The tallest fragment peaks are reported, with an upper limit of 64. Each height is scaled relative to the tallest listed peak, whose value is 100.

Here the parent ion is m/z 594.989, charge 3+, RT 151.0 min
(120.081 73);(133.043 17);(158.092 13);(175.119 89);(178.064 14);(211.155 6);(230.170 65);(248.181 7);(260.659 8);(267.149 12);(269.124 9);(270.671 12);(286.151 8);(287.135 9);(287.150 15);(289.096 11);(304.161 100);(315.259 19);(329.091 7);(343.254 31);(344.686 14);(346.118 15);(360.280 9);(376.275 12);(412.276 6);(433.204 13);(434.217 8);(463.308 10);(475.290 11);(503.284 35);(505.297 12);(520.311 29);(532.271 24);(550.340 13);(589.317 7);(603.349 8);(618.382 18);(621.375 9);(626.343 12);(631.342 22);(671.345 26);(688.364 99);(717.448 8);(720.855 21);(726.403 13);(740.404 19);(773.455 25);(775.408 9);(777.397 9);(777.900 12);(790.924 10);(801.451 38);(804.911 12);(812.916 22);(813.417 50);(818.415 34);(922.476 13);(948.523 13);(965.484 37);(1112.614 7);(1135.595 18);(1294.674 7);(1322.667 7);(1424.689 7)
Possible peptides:
1. (+229.16)-LC(+57.02)QGLFFRVEER (almost certain, 99%)
Taxon: Homo sapiens
Measured neutral mass: 1781.945 Da
Order taken from the database: none
Fragment ions:
* 120.081 = imm(F)
* 133.043 = imm(C(cam))
* 158.092 = y1-17
* 175.119 = y1
* 230.170 = cleaved tag
* 286.151 = y2-18
* 287.135 = y2-17
* 289.096 = int(C(+57.02)Q)
* 304.161 = y2
* 315.259 = a1
* 343.254 = b1
* 344.686 = y5^2+
* 346.118 = int(C(+57.02)QG)
* 433.204 = y3
* 475.290 = a2
* 503.284 = b2
* 532.271 = y4
* 589.317 = parent-17^3+
* 603.349 = a3
* 626.343 = b8^2+
* 631.342 = b3
* 688.364 = b4
* 720.855 = y11^2+
* 740.404 = b10^2+
* 773.455 = a5
* 801.451 = b5
* 818.415 = y6-17
* 948.523 = b6
* 965.484 = y7-17
* 1135.595 = y9-17

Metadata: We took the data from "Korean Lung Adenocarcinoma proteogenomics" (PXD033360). The biological source of the sample is Homo sapiens. Sample conditions: material: lung tissue; clinical group: never-smoker lung adenocarcinoma without EGFR or ALK alteration; extract: tryptic peptides, high-pH reversed-phase fraction, global proteome; fraction: 17. Peptides were generated by digestion with trypsin. MS instrument: Q Exactive | fragmentation: HCD.